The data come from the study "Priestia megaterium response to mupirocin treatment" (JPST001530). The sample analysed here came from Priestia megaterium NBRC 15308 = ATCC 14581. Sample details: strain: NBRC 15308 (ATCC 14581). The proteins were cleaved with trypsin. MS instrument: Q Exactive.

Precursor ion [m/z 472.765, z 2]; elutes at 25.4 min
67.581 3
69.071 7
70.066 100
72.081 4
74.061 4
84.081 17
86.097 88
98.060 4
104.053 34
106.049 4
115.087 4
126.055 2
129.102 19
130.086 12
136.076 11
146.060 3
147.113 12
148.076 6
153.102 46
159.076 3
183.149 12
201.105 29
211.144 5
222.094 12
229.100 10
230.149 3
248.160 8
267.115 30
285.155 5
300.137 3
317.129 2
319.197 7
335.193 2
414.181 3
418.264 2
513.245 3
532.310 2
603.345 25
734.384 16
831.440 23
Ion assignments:
* 147.113 = y1 +K
* 248.160 = y2 +T
* 319.197 = y3 +A
* 418.264 = y4 +V
* 532.310 = y5 +N
* 603.345 = y6 +A
* 734.384 = y7 +M
* 831.440 = y8 +P
* 211.144 = b2 +IP
* 129.102 = y1-H2O
* 130.086 = y1-NH3
* 230.149 = y2-H2O
* 183.149 = a2
* 201.105 = PM-CO internal
* 229.100 = PM internal
* 285.155 = ANV internal
* 300.137 = PMA internal
* 317.129 = MAN internal
* 414.181 = PMAN internal
* 513.245 = PMANV internal
* 70.066 = Imm-P
* 72.081 = Imm-V
* 74.061 = Imm-T
* 84.081 = Imm-K-NH3
* 86.097 = Imm-L/I
* 104.053 = Imm-M
Best match: IPMANVATK
Certainty: near certain
Calculated mass: 943.5161 Da; Bond coverage: 8 of 8; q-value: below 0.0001; Protein: Carbamoyl phosphate synthase large chain (carB, A0A0B6AD44); Location: 850-858; Taxon: Priestia megaterium; Measured neutral mass: 943.515 Da